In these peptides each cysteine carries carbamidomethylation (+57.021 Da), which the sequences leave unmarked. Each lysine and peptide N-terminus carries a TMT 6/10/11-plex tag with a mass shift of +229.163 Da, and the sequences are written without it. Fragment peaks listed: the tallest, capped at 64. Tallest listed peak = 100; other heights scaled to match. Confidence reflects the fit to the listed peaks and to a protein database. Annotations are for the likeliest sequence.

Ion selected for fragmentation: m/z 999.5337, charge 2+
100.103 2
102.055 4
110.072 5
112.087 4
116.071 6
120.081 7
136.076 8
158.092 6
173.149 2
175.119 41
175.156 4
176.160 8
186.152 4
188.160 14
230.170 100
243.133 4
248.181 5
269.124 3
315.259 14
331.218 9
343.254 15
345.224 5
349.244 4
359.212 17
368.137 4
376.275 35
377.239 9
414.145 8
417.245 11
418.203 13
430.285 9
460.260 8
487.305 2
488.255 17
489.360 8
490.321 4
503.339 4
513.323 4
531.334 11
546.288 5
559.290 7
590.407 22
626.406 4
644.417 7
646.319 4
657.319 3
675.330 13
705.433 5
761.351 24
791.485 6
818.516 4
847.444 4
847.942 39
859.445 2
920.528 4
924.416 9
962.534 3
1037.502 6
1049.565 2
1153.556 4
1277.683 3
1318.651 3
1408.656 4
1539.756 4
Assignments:
- E immonium, 102.055
- Y immonium, 136.076
- intact tag, 230.170
- a1+, 331.218
- b1+, 359.212
- y1+, 376.275
- a2+, 460.260
- b2+, 488.255
- y2+, 489.360
- b3+, 559.290
- y3+, 590.407
- b4+, 646.319
- y4+, 705.433
- b5+, 761.351
- y5+, 818.516
- b6+, 924.416
- b7+, 1037.502
- b10+, 1408.656
Best match: EEASDYLE(+14.02)LDTIK (prob. 90%)
Mods: methylation on E8; Theoretical neutral mass: 1997.0610 Da; Error: -4.1 ppm; Intensity explained: 46%; Cleavages seen: 12 of 12; Source protein: Endoplasmin (Hsp90b1, P08113); Protein's organism: Mus musculus; Measured neutral mass: 1997.053 Da

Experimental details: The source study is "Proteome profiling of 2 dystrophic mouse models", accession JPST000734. Sampled organism(s): Mus musculus. Recorded for this sample: strain: C57BL/6 background; material: tibialis anterior muscle; health: mixed: healthy and Duchenne muscular dystrophy models; time: 16 weeks of age; multiplexed genotypes: wild type, mdx, mdx52 (3 mice each); fraction: IEF fraction 10. Digest: trypsin. Acquisition details: instrument Q Exactive, fragmentation HCD.